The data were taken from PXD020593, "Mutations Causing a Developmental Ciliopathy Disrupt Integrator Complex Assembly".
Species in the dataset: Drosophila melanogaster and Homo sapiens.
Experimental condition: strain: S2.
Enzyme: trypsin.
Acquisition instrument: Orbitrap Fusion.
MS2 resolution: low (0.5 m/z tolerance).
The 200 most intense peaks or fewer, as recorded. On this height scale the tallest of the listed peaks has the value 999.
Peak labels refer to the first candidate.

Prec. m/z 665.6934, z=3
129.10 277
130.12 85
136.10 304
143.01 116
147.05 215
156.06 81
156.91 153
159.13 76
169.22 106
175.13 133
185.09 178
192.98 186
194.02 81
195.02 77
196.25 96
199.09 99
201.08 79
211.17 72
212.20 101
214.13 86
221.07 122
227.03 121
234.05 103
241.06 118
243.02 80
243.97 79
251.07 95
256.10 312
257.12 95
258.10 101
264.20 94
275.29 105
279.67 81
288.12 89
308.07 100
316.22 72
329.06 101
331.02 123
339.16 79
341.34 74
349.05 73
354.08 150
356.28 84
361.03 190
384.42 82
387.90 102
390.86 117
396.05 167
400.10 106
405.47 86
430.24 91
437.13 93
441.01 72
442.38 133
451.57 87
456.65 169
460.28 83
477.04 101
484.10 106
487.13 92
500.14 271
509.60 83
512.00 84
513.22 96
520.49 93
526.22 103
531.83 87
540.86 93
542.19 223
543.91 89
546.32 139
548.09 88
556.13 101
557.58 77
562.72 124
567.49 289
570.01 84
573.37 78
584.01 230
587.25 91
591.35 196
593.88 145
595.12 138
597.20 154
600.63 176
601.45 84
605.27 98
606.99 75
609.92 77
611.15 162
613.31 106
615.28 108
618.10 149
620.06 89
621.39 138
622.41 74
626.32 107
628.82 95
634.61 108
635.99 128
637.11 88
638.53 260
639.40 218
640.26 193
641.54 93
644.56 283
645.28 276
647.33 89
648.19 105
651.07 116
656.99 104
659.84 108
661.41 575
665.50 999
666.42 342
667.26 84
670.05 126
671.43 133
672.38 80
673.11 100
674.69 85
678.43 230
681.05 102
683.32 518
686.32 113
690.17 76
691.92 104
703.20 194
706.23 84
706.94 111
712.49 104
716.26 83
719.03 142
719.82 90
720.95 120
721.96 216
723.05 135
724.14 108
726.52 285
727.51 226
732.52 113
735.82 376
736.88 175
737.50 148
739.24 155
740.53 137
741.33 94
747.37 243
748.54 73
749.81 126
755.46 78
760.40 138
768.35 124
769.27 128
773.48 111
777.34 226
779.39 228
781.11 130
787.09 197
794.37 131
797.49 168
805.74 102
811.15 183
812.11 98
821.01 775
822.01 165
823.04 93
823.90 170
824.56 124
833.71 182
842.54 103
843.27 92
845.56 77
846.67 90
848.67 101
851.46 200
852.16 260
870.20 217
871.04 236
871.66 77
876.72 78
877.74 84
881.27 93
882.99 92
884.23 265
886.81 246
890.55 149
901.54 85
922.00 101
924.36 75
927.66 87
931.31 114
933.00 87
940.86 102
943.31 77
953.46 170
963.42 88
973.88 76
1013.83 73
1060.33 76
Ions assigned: 143.01 -> b2 | 147.05 -> y1 | 256.10 -> b3 | 500.14 -> y4 | 683.32 -> y11++ | 821.01 -> y14++ | 884.23 -> y7
Proposed peptides:
#1 AAIVSTSPQQQQQQPQKK: 99%
Modified residues: none; Chemical formula: C84H143N27O29; Calculated monoisotopic mass: 1994.0545 Da; Mass error: +1.9 ppm; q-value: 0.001; From protein: BRCA2-interacting transcriptional repressor EMSY (EMSY, Q9VQ58); Protein positions: 975-992; Observed mass: 1994.058 Da